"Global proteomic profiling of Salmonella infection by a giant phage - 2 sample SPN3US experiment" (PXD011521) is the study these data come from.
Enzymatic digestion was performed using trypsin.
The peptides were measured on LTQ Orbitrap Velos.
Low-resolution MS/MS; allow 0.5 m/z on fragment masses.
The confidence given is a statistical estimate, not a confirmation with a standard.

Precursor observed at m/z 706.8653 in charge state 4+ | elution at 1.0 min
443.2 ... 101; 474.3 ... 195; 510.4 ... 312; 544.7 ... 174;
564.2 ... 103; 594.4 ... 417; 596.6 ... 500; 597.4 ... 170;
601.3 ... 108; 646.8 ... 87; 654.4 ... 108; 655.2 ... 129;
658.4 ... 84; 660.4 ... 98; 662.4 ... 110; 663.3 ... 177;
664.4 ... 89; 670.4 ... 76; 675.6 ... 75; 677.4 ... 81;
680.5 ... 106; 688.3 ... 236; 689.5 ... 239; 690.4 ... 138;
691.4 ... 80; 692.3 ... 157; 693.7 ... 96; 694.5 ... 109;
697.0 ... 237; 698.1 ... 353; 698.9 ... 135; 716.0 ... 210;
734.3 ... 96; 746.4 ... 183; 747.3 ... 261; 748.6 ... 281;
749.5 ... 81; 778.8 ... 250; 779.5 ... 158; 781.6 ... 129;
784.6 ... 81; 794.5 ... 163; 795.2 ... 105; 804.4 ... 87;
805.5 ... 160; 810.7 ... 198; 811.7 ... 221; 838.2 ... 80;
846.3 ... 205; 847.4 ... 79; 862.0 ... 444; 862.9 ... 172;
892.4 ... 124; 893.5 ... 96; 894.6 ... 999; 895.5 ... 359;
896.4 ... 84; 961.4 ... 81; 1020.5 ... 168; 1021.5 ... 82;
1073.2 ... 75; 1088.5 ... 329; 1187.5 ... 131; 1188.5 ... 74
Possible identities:
#1 QLAMHVAASKPEFVKPEDVSADVVEK 0.99
Theoretical neutral mass: 2823.4477 Da
Precursor error: -5.5 ppm
Matched intensity: 42%
Bond coverage: 11 of 25
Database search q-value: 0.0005
Order taken from the database: Q1-L2, M4-V6, A7-K10, P11-E12, F13-V14, P16-E17, D18-V19, A21-D22, V23-K26
Fragment assignments: 894.6 = y16++, 596.6 = y16+++, 862.0 = y24+++, 594.4 = y11++, 747.3 = y7, 846.3 = y8 or y15++, 474.3 = y4, 663.3 = b6-NH3, 1020.5 = b10-NH3, 1187.5 = y11, 781.6 = y14++, 892.4 = b9-NH3, 680.5 = b6, 564.2 = b5-NH3 or y15+++, 660.4 = y6, 734.3 = b7-NH3, 664.4 = b6-NH3 13C, 804.4 = b8-H2O, 658.4 = y12++, 1021.5 = b10-NH3 13C, 961.4 = y9, 838.2 = y23+++, 1073.2 = y20++, 1188.5 = y11 13C